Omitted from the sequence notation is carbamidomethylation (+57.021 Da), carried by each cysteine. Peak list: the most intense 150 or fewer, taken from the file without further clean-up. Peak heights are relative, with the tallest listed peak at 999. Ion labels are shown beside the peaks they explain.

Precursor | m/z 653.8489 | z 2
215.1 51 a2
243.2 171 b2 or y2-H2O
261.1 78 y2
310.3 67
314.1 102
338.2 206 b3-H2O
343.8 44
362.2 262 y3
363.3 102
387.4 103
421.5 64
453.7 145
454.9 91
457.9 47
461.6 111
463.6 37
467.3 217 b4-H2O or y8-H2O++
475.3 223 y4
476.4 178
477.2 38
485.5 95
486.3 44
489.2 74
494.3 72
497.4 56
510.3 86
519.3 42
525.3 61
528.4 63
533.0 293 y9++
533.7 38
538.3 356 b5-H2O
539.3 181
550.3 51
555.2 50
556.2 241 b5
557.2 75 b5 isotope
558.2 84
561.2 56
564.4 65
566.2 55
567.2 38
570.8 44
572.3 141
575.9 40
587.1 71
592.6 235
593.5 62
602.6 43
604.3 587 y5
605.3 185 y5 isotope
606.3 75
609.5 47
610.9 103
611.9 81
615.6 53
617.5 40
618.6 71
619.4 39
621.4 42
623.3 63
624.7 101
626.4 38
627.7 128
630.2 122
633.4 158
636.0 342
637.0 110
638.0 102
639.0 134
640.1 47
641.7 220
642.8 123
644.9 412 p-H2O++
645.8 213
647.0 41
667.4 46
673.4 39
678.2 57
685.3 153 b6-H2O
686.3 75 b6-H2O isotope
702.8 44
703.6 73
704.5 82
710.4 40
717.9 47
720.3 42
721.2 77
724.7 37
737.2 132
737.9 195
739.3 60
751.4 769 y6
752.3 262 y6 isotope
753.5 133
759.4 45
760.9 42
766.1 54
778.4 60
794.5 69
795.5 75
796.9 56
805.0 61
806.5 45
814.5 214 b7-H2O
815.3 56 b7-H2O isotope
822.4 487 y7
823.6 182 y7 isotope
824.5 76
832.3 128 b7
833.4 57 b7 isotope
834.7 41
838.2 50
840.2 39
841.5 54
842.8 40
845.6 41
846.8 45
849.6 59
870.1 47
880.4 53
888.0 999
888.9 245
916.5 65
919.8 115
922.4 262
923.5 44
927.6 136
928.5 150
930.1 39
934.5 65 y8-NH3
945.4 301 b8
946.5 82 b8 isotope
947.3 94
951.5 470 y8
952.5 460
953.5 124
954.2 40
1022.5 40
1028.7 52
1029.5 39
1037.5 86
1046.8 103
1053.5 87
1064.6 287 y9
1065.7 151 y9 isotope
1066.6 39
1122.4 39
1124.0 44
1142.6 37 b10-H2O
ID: ELIEAFEITNK 0.99
Molecular formula: C59H95N13O20
Calculated mass: 1305.6816 Da
Backbone bonds with an ion: 8 of 10
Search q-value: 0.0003
Source protein: Uncharacterized protein (KP509_34G055000, A0A8T2QK62)
Measured neutral mass: 1305.683 Da

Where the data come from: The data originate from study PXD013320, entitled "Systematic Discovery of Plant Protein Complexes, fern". The material is from Ceratopteris richardii. Experimental condition: run type: fraction series; material: frond extract; extract: native extract, size exclusion chromatography. The enzyme used for digestion was trypsin. Spectra from Orbitrap Fusion. Fragment tolerance: 0.5 m/z.